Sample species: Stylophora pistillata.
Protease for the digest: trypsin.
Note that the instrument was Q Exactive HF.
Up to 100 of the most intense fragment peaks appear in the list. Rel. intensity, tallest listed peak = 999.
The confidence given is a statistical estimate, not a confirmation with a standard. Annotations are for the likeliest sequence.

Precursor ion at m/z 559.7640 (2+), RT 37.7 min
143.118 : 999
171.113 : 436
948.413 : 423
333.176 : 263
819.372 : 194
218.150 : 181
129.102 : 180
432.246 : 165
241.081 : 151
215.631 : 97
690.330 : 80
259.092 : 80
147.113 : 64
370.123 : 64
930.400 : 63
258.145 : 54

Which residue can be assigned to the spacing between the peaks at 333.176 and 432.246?
Observed 99.070, residue mass 99.068, matched to valine (V).

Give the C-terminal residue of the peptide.
That is lysine (K).

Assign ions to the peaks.
  147.113 y1
  218.150 y2
  333.176 y3
  432.246 y4
  690.330 y6
  819.372 y7
  948.413 y8
  171.113 b2
  129.102 y1-H2O
  930.400 y8-H2O
  143.118 a2
  241.081 EE-H2O internal
  259.092 EE internal

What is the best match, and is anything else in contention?
1. AVEEEEVDAK, confident

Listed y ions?
y1, y2, y3, y4, y6, y7 and y8.